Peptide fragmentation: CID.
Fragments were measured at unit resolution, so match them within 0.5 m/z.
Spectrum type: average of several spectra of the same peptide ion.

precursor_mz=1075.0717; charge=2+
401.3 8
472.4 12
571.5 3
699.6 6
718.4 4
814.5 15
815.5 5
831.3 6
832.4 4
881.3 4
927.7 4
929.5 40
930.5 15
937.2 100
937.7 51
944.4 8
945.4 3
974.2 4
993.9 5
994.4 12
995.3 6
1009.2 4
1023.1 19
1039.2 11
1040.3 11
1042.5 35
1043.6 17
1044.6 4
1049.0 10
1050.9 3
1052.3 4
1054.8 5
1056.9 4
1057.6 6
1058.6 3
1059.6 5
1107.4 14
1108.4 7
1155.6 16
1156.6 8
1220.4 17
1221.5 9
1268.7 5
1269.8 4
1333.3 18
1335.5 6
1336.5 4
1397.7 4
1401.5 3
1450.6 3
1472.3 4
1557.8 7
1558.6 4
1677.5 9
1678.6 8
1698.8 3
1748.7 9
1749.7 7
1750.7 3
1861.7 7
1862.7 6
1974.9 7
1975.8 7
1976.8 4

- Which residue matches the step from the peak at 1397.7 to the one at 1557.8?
  The separation is 160.1, consistent with cysteine (C) with carbamidomethylation at residue mass 160.0.

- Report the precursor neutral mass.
  Using (m/z − 1.00728) × 2, the mass is 2148.129 Da.

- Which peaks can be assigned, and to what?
  - 401.3: y3
- 472.4: y4
- 571.5: y5
- 814.5: y7
- 929.5: y8
- 1042.5: y9
- 1155.6: y10
- 1268.7: y11
- 1397.7: y12
- 1557.8: y13
- 937.2: y16^2
- 881.3: b7
- 994.4: b8
- 1107.4: b9
- 1220.4: b10
- 1335.5: b11
- 1450.6: b12
- 1677.5: b14
- 1748.7: b15
- 1861.7: b16
- 1974.9: b17
- 815.5: y7 M+1
- 930.5: y8 M+1
- 995.3: b8 M+1
- 1043.6: y9 M+1
- 1108.4: b9 M+1
- 1156.6: y10 M+1
- 1221.5: b10 M+1
- 1269.8: y11 M+1
- 1336.5: b11 M+1
- 1678.6: b14 M+1
- 1749.7: b15 M+1
- 1862.7: b16 M+1
- 1975.8: b17 M+1

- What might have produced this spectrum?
    YIPAFC[+57.0215]ELLLDDQVALLR 99%

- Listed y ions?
  y3, y4, y5, y7, y8, y9, y10, y11, y12, y13 and y16.

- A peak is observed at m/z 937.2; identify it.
  For m/z 937.2, the assignment is y16^2: the last 16 residues (PAFCELLLDDQVALLR), charge 2+.

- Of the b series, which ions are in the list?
  b7, b8, b9, b10, b11, b12, b14, b15, b16 and b17.

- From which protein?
  Hepatocyte nuclear factor 4-alpha (Hnf4a, P22449), residues 204 to 221.